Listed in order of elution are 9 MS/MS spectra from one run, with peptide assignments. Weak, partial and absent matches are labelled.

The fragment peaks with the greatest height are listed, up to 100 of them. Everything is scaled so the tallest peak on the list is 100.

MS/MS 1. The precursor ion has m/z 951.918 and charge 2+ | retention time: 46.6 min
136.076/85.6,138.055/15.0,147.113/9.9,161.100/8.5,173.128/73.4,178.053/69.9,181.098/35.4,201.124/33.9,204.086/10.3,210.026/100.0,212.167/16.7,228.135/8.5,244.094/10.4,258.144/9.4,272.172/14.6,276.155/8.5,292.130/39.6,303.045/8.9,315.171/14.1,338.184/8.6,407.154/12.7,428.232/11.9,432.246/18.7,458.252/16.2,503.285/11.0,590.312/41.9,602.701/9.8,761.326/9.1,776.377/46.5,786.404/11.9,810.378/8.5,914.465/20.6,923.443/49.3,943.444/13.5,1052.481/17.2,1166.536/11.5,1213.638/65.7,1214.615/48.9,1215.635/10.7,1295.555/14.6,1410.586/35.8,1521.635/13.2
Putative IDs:
1) TVYQDENEFGESAGVEK as its M+1 isotope [0.70]
2) TVYQ(+0.98)DENEFGESAGVEK [0.25]
Measured neutral mass: 1901.821 Da (M+1 peak)
What each peak is for the leading candidate: y1+ = 147.113, y2+ = 276.155, y4+ = 432.246, y5+ = 503.285, y6+ = 590.312, y8+ = 776.377, y9+ = 923.443, y10+ = 1052.481, y11+ = 1166.536, y12+ = 1295.555, y13+ = 1410.586, b2+ = 201.124, y2-H2O+ = 258.144, y14-NH3+ = 1521.635, y14-NH3++ = 761.326, a2+ = 173.128, internal AGV = 228.135, internal QD = 244.094, internal YQ = 292.130, internal YQD = 407.154, imm(Y) = 136.076

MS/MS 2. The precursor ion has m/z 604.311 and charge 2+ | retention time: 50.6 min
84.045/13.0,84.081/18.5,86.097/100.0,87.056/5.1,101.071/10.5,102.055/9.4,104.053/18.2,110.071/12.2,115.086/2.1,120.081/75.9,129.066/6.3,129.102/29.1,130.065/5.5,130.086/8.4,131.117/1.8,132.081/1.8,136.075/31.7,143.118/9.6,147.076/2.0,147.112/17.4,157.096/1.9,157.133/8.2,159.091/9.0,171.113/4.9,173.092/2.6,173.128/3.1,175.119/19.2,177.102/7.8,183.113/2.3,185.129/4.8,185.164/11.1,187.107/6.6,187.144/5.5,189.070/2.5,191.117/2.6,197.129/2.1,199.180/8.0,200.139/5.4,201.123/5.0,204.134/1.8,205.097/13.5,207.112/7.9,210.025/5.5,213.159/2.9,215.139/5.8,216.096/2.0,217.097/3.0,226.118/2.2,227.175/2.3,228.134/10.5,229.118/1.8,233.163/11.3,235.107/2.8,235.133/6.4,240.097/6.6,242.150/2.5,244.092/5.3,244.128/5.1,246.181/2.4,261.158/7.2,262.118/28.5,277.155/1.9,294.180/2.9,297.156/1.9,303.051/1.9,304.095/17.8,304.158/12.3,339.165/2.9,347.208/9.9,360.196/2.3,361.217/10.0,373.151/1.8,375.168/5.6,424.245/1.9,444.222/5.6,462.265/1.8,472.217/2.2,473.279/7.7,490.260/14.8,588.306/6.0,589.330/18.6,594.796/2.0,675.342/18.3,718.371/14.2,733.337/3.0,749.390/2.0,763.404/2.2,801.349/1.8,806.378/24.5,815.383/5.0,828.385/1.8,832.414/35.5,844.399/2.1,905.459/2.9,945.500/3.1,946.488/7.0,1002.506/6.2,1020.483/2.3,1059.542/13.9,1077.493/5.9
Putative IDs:
1) FGGLNEVESVR as its M+1 isotope [0.99]
Bonds covered: 9 of 10
Measured neutral mass: 1206.607 Da (M+1 peak)
What each peak is: y1+ = 175.119, y3+ = 361.217, y4+ = 490.260, y5+ = 589.330, y6+ = 718.371, y7+ = 832.414, y8+ = 945.500, y9+ = 1002.506, y10+ = 1059.542, b2+ = 205.097, b3+ = 262.118, y7-NH3+ = 815.383, b5-NH3+ = 472.217, b8-H2O+ = 828.385, a2+ = 177.102, prec-H2O++ = 594.796, internal GL-CO = 143.118, internal GL = 171.113, internal SV = 187.107, internal LN-CO = 200.139, internal EV-CO = 201.123, internal NE-CO = 216.096, internal LN = 228.134, internal EV = 229.118, internal NE = 244.092, imm(E-H2O) = 84.045, imm(L/I) = 86.097, imm(N) = 87.056, imm(E) = 102.055, imm(F) = 120.081

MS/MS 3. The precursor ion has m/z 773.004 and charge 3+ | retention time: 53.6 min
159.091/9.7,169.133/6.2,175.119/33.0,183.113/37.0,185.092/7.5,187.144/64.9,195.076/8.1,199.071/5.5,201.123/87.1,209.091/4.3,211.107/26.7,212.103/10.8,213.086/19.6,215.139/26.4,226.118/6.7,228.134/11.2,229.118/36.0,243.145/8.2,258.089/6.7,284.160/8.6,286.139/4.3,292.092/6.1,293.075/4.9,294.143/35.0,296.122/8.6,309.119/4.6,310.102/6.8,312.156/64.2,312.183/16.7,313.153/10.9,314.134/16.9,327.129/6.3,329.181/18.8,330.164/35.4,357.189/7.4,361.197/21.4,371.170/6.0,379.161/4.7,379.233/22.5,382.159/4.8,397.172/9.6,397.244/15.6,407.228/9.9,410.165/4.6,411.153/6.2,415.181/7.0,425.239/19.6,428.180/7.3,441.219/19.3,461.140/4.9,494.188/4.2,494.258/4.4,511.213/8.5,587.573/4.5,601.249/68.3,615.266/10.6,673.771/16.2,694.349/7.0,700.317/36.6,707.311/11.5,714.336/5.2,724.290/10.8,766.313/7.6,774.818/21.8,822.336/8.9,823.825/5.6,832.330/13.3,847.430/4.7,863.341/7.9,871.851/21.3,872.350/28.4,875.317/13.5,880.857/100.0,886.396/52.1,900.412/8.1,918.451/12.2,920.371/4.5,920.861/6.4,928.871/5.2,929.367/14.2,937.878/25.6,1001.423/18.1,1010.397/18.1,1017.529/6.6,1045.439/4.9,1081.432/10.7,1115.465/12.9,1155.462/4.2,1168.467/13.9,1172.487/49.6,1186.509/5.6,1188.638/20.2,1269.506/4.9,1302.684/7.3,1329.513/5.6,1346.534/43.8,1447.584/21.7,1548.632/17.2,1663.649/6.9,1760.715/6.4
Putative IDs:
1) EVTINPDTTC(+71.04)GNDWVC(+57.02)EHR [0.90]
Bonds covered: 16 of 18
Measured neutral mass: 2315.990 Da
What each peak is: y1+ = 175.119, y3+ = 441.219, y4+ = 601.249, y5+ = 700.317, y6+ = 886.396, y7+ = 1001.423, y8+ = 1115.465, y9+ = 1172.487, y10+ = 1346.534, y10++ = 673.771, y11+ = 1447.584, y11++ = 724.290, y12+ = 1548.632, y12++ = 774.818, y13+ = 1663.649, y13++ = 832.330, y14+ = 1760.715, y14++ = 880.857, y15++ = 937.878, b2+ = 229.118, b3+ = 330.164, y9-NH3+ = 1155.462, y10-NH3+ = 1329.513, y13-NH3++ = 823.825, y14-H2O++ = 871.851, y14-NH3++ = 872.350, y15-H2O++ = 928.871, y15-NH3++ = 929.367, b2-H2O+ = 211.107, b3-H2O+ = 312.156, b4-H2O+ = 425.239, a2+ = 201.123, internal PD-CO = 185.092, internal TI-CO = 187.144, internal NP = 212.103, internal PD = 213.086, internal TI = 215.139, internal IN = 228.134, internal PDT-H2O = 296.122, internal PDT = 314.134, internal NPD = 327.129, internal TIN = 329.181, internal PDTT = 415.181, internal C(+71.04)GND = 461.140, imm(W) = 159.091

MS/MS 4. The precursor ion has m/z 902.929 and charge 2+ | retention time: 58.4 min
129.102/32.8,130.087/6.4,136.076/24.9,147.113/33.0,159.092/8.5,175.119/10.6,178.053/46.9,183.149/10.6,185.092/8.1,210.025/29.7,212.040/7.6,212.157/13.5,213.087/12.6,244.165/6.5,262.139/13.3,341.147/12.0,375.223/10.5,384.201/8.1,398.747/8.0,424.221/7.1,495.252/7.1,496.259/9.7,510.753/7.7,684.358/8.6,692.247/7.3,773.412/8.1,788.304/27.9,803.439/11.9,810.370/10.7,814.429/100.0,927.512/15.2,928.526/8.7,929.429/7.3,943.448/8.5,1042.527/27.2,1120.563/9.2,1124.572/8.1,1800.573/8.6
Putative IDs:
1) ANPDSNYDLPQDVIDK as its M+1 isotope [0.80]
2) ANPDSN(+0.98)YDLPQDVIDK [0.05]
Measured neutral mass: 1803.843 Da (M+1 peak)
What each peak is for the leading candidate: y1+ = 147.113, y2+ = 262.139, y3+ = 375.223, y7+ = 814.429, y8+ = 927.512, y1-H2O+ = 129.102, y1-NH3+ = 130.087, internal PQD = 341.147, internal PDSNYD = 692.247, imm(Y) = 136.076

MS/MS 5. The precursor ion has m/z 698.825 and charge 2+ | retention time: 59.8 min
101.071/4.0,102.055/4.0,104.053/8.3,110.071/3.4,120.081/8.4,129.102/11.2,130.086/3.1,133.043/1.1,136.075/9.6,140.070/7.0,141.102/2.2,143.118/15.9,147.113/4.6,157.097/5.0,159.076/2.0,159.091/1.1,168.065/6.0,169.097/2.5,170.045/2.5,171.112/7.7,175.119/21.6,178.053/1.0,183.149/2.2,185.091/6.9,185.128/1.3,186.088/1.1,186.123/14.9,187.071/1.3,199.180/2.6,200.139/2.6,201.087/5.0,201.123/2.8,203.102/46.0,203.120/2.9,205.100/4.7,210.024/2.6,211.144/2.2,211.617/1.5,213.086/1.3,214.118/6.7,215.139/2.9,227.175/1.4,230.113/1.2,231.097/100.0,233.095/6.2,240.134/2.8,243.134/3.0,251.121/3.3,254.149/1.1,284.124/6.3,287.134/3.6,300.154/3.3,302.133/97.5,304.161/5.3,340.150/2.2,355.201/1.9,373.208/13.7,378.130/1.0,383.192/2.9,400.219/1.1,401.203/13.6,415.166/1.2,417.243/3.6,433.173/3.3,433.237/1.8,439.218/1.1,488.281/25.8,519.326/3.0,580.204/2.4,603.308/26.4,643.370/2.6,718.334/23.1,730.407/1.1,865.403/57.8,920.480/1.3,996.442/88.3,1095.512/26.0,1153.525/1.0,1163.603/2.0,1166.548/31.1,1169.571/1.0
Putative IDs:
1) TEAVMFDDAIER [0.99]
Bonds covered: 10 of 11
Measured neutral mass: 1395.635 Da
What each peak is: y1+ = 175.119, y2+ = 304.161, y3+ = 417.243, y4+ = 488.281, y5+ = 603.308, y6+ = 718.334, y7+ = 865.403, y8+ = 996.442, y9+ = 1095.512, y10+ = 1166.548, b2+ = 231.097, b3+ = 302.133, b4+ = 401.203, y2-NH3+ = 287.134, y3-NH3+ = 400.219, b2-H2O+ = 213.086, b3-H2O+ = 284.124, b4-H2O+ = 383.192, a2+ = 203.102, a4+ = 373.208, internal AV-CO = 143.118, internal DA-CO = 159.076, internal AV = 171.112, internal AI = 185.128, internal DA = 187.071, internal EA = 201.087, internal IE-CO = 215.139, internal IE = 243.134, internal EAV = 300.154, internal FDD = 378.130, imm(E) = 102.055, imm(M) = 104.053, imm(F) = 120.081

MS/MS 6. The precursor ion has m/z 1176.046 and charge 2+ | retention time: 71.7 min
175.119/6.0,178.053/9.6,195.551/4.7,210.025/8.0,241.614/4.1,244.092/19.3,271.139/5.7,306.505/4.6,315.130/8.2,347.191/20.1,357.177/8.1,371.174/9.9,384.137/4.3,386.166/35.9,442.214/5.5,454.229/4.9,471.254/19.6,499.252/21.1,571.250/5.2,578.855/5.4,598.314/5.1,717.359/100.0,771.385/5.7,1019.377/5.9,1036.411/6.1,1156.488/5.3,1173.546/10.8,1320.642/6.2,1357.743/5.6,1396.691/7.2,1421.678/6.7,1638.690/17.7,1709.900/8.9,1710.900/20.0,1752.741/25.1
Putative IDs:
1) AAQDIVNGC(+57.02)TFDNNLPC(+57.02)IAEK as its M+1 isotope [0.90]
Bonds covered: 9 of 20
Measured neutral mass: 2350.077 Da (M+1 peak)
What each peak is: y3+ = 347.191, y6+ = 717.359, y10+ = 1173.546, y11+ = 1320.642, y12+ = 1421.678, y15+ = 1752.741, b3+ = 271.139, b4+ = 386.166, b5+ = 499.252, b6+ = 598.314, a5+ = 471.254, internal QD = 244.092, internal AQD = 315.130, internal QDI = 357.177, internal LPC(+57.02) = 371.174, internal PC(+57.02)IAE = 571.250

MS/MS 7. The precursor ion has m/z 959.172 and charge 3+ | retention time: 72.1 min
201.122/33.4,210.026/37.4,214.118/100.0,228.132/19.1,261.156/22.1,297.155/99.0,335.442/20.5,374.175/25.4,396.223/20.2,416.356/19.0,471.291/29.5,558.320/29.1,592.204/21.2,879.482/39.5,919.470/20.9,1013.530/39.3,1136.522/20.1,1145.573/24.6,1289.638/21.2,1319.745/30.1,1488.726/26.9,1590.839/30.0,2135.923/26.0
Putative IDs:
1) NVTVTAFDGPNPAGNVGVQINHISPINK as its M+2 isotope [0.90]
Bonds covered: 7 of 27
Measured neutral mass: 2874.494 Da (M+2 peak)
What each peak is: y2+ = 261.156, y4+ = 471.291, y5+ = 558.320, y12+ = 1319.745, y17++ = 879.482, y20++ = 1013.530, b2+ = 214.118, b3-H2O+ = 297.155, b4-H2O+ = 396.223, internal VT = 201.122, internal VQ = 228.132

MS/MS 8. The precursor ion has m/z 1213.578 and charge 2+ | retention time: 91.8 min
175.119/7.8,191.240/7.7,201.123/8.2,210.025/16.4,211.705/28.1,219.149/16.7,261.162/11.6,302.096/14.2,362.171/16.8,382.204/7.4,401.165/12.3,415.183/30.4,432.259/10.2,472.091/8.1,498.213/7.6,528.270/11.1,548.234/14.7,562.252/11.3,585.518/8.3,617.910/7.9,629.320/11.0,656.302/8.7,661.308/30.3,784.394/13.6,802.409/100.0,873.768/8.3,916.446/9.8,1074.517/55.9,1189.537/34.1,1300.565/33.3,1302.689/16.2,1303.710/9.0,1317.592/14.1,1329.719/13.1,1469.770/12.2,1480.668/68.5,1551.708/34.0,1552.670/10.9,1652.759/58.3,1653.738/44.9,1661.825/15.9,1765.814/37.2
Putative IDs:
1) FVDADLLTAYQN(+0.98)GTNPGTDWVK [0.99]
Bonds covered: 12 of 21
Measured neutral mass: 2425.141 Da
What each peak is: y3+ = 432.259, y7+ = 802.409, y8+ = 916.446, y10+ = 1074.517, y11+ = 1189.537, y12+ = 1317.592, y13+ = 1480.668, y14+ = 1551.708, y15+ = 1652.759, y16+ = 1765.814, b3+ = 362.171, b5+ = 548.234, b6+ = 661.308, y7-H2O+ = 784.394, y12-NH3+ = 1300.565, a2+ = 219.149, internal DAD = 302.096, internal VDAD = 401.165, internal DADL = 415.183, internal PGTDWV = 656.302

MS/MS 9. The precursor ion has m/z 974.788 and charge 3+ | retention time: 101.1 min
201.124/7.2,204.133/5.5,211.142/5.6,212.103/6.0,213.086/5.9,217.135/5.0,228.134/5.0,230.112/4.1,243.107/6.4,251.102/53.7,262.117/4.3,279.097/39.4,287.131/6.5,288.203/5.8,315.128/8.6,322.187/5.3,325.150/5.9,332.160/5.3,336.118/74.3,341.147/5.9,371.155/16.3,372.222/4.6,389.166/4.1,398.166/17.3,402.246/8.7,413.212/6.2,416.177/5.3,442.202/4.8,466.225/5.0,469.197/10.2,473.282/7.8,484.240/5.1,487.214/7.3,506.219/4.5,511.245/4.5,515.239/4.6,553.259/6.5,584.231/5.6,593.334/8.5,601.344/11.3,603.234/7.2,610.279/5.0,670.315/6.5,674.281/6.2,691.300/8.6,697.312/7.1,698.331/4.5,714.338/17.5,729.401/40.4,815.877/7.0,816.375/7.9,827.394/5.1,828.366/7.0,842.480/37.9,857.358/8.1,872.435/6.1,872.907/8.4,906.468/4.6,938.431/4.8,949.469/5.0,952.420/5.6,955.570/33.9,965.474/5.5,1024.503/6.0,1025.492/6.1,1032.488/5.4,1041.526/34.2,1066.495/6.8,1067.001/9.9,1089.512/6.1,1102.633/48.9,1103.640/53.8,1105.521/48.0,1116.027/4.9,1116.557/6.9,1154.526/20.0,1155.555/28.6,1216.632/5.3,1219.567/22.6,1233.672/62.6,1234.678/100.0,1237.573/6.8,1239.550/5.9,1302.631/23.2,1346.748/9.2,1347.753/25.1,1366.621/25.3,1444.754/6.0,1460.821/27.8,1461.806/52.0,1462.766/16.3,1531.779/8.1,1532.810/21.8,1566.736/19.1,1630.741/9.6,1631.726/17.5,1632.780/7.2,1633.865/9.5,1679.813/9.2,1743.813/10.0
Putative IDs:
1) DYGLGNAVDSSVITYFNPMM(+15.99)HTAVFR as its M+1 isotope [0.45]
2) DYGLGNAVDSSVITYFNPM(+15.99)MHTAVFR as its M+1 isotope [0.30]
3) DYGLGN(+0.98)AVDSSVITYFNPM(+15.99)MHTAVFR [0.20]
Measured neutral mass: 2921.342 Da (M+1 peak)
What each peak is for the leading candidate: y2+ = 322.187, y5+ = 593.334, y9+ = 1105.521, y9++ = 553.259, y10+ = 1219.567, y10++ = 610.279, y11+ = 1366.621, y13+ = 1630.741, y13++ = 815.877, y14+ = 1743.813, y14++ = 872.435, y16++ = 965.474, y18++ = 1066.495, y19++ = 1116.027, b2+ = 279.097, b3+ = 336.118, b5+ = 506.219, b7+ = 691.300, y9-CH4SO+ = 1041.526, y11-CH4SO+ = 1302.631, y13-CH4SO+ = 1566.736, b6-NH3+ = 603.234, b7-NH3+ = 674.281, a2+ = 251.102, internal GLG = 228.134, internal GNA = 243.107, internal VDSS = 389.166, y13++ iso1 = 816.375, y18++ iso1 = 1067.001

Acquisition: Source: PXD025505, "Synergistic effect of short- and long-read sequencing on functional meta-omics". The sample: organism: human gut metagenome; material: feces; clinical group: healthy; extract: protein fraction from sequential DNA/RNA/protein extraction, in-gel tryptic digest. The protease used was trypsin. Mass spectrometer used: Q Exactive HF.